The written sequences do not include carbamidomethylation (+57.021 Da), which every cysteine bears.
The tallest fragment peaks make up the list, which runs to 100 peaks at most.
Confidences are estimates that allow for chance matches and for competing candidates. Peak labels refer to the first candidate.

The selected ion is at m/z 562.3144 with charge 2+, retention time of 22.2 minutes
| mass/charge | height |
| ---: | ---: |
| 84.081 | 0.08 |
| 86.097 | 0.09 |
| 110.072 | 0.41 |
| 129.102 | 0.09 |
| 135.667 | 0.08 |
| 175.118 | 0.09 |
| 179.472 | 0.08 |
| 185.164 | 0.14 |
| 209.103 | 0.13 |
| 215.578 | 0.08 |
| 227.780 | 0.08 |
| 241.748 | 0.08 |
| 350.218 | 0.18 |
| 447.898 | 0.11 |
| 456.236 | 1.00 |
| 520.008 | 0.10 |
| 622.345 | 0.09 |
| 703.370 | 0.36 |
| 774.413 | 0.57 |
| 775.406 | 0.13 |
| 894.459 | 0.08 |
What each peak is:
mz,ion
175.118,y1
703.370,y6
774.413,y7
456.236,y8++
350.218,b3
185.164,a2
209.103,int. HA
86.097,imm(L/I)
110.072,imm(H)
Interpretation: VLHAVQTAER
Conf.: probable
Molecular formula: C48H82N16O15 | Monoisotopic mass: 1122.6146 Da | Bond coverage: 4 of 9 | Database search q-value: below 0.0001 | Organism: Bacillus atrophaeus | Order not fixed by the main ion series: V1-L2, V5-E9

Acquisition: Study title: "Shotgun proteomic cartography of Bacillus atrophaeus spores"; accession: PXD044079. The sample comes from Bacillus atrophaeus ATCC 9372. Protein cleavage by trypsin. Data were collected on Q Exactive HF.